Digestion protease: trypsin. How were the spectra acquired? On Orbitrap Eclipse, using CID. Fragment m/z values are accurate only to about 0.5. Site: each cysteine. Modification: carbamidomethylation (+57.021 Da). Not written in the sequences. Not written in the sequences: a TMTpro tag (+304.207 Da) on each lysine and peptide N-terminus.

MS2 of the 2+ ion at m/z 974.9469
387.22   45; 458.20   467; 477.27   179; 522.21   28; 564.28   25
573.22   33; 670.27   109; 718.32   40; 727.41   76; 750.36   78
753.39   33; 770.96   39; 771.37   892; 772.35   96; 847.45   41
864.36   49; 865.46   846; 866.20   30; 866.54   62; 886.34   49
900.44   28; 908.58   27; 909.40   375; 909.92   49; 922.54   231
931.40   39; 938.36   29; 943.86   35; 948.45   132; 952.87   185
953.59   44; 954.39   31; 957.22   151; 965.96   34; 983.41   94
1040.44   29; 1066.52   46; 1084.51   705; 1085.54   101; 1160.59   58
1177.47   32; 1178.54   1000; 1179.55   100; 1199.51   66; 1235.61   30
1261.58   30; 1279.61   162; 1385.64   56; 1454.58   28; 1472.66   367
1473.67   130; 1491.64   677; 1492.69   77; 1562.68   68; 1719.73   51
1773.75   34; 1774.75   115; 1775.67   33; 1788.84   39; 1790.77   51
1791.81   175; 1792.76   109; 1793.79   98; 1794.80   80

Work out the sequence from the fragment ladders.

The precursor ion (m/z 974.9469, charge 2+) has a neutral mass of 1947.879 Da.

The y ions, taken from the C-terminus, build up from water plus a proton (19.018):
y? 387.22: +368.20 = a stretch of undetermined residues
y? 458.20: +70.98 = A
y? 573.22: +115.02 = D
y? 670.27: +97.05 = P
y? 771.37: +101.10 = T
y? 886.34: +114.97 = D
y? 983.41: +97.07 = P
y? 1084.51: +101.10 = T
y? 1199.51: +115.00 = D
y? 1385.64: +186.13 = W
y? 1472.66: +87.02 = S
Delta (MH+ - last y): 476.23 = tentatively A + T, or D + G, after taking off the terminal +304.21, order unknown

From the N-terminus, the b series, with one proton (1.007) as its origin:
b2 477.27: +476.26 = tentatively A + T, or D + G, after taking off the terminal +304.21, order unknown
b3 564.28: +87.01 = S
b4 750.36: +186.08 = W
b5 865.46: +115.10 = D
b? 1178.54: +313.08 = a stretch of undetermined residues
b? 1279.61: +101.07 = T
b? 1491.64: +212.03 = tentatively D + P, or L/I + V, order unknown
b? 1562.68: +71.04 = A
b? 1774.75: +212.07 = tentatively D + P, or L/I + V, order unknown
Step from the last b ion to MH+ less water: 156.13 = R

The steps fix (476.26 Da)SWDTPDTPDA(212.07 Da)R, where a mass stands for residues that they leave open.

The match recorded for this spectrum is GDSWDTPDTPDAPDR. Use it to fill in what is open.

The gap of 476.26 is (tmtpro)-GD, calculated 476.256.
The gap of 212.07 is PD, calculated 212.080.
The whole peptide comes to 1947.877 Da, against 1947.879 measured.

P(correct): 99%
Peak identities: 387.22 [y3]; 458.20 [y4]; 477.27 [b2]; 564.28 [b3]; 573.22 [y5]; 670.27 [y6]; 750.36 [b4]; 753.39 [y7-18]; 771.37 [y7]; 772.35 [y7 13C]; 847.45 [b5-18]; 865.46 [b5]; 886.34 [y8]; 938.36 [a6]; 948.45 [b6-18]; 965.96 [parent-18^2+]; 983.41 [y9]; 1066.52 [y10-18]; 1084.51 [y10]; 1085.54 [y10 13C]; 1160.59 [b8-18]; 1178.54 [b8]; 1179.55 [b8 13C]; 1199.51 [y11]; 1261.58 [b9-18]; 1279.61 [b9]; 1385.64 [y12]; 1454.58 [y13-18]; 1472.66 [y13]; 1491.64 [b11]; 1492.69 [b11 13C]; 1562.68 [b12]; 1774.75 [b14]; 1775.67 [b14 13C]